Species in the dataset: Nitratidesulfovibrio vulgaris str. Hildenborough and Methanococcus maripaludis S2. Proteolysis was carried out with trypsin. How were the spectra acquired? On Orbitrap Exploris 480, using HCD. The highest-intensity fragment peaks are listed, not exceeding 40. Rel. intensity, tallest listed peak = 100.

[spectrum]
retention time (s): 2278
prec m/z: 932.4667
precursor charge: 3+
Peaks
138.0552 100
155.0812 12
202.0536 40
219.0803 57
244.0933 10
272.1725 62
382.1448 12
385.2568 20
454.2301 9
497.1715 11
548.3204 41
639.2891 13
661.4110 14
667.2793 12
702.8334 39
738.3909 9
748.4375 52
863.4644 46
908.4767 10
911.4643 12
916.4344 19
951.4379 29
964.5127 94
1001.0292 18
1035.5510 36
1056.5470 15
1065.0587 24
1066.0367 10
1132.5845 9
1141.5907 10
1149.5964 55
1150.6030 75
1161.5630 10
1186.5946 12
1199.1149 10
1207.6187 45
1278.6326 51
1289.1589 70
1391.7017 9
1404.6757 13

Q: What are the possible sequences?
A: AM(+15.99)YDGIQRPLNEIENATDSIYIPR (confidence 0.99)

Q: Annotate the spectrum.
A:
* 272.1725 = y2
* 385.2568 = y3
* 548.3204 = y4
* 661.4110 = y5
* 748.4375 = y6
* 863.4644 = y7
* 964.5127 = y8
* 1035.5510 = y9
* 1149.5964 = y10
* 1278.6326 = y11
* 1001.0292 = y17²⁺
* 1065.0587 = y18²⁺
* 1207.6187 = y21²⁺
* 1289.1589 = y22²⁺
* 219.0803 = b2
* 382.1448 = b3
* 497.1715 = b4
* 667.2793 = b6
* 951.4379 = b8
* 1161.5630 = b10
* 1404.6757 = b12
* 702.8334 = b12²⁺
* 916.4344 = b16²⁺
* 1056.5470 = y18-NH3²⁺
* 1141.5907 = y20-NH3²⁺
* 1199.1149 = y21-NH3²⁺
* 155.0812 = b2-CH4SO
* 244.0933 = int NE
* 454.2301 = int PLNE
* 1150.6030 = y10+i

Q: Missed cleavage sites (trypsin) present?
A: Missed sites: 0.

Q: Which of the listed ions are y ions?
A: y2, y3, y4, y5, y6, y7, y8, y9, y10, y11, y17, y18, y21 and y22.